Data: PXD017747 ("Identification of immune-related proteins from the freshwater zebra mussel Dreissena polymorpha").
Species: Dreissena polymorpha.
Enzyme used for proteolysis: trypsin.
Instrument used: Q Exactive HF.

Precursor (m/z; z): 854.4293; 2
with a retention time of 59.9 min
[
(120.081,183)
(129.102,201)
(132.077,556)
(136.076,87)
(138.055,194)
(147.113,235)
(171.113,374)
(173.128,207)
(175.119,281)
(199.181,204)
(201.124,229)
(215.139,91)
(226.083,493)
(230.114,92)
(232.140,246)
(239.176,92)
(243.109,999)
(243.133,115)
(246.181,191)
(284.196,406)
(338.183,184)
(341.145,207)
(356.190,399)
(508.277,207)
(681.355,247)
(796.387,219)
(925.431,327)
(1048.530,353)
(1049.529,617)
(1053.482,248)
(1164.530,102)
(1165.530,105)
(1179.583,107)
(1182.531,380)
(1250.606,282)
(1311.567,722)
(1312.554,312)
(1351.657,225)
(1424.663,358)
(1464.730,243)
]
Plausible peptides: {"VAIIEEQEDTEIYR": "99%"}
PTMs: none | Elemental formula: C74H118N18O28 | Monoisotopic mass: 1706.8363 Da | Share of listed intensity explained: 36% | Precursor neutral mass: 1706.844 Da | Cleavage: one end was not made by the enzyme
Explained peaks: 136.076: Y immonium; 171.113: b2; 175.119: y1; 284.196: b3; 338.183: y2; 681.355: y5; 796.387: y6; 925.431: y7; 1053.482: y8; 1164.530: y9-H2O; 1165.530: y9-H2O isotope; 1182.531: y9; 1311.567: y10; 1424.663: y11